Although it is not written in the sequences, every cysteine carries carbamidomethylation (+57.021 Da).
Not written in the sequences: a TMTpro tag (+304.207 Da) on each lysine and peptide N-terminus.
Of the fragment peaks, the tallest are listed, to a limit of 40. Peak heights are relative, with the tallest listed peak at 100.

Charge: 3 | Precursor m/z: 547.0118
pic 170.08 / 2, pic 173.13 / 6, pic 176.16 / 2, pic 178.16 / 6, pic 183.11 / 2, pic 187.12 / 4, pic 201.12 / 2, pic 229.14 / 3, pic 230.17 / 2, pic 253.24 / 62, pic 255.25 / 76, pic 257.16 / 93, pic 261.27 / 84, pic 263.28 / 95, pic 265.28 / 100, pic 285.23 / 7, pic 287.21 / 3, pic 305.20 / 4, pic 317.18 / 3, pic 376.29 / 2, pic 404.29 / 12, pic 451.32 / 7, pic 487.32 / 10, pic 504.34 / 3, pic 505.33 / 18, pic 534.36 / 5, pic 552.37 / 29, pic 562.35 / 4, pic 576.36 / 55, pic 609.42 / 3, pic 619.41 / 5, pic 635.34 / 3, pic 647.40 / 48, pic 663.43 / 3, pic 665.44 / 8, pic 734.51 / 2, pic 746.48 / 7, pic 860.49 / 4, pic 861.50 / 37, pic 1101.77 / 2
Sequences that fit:
1. VTAAVDLITK, probability 0.99
Precursor error: -4.7 ppm; Bond coverage: 9 of 9; Precursor neutral mass: 1638.014 Da; Order taken from the database: none
Fragment matches:
  576.36 b3
  647.40 b4
  861.50 b6
  552.37 y2
  505.33 b2
  404.29 b1
  487.32 b2-H2O
  665.44 y3
  451.32 y1
  746.48 b5
  619.41 a4
  534.36 y2-H2O
  376.29 a1

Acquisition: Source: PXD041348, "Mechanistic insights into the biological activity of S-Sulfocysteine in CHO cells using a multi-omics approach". The sample was prepared from Cricetulus griseus. Sample conditions: run type: fraction series; strain: CHO-K1 GS; material: cells; extract: tryptic peptides, high pH reversed-phase fraction; fraction: fraction 3. The digesting enzyme was trypsin. MS used: timsTOF Pro.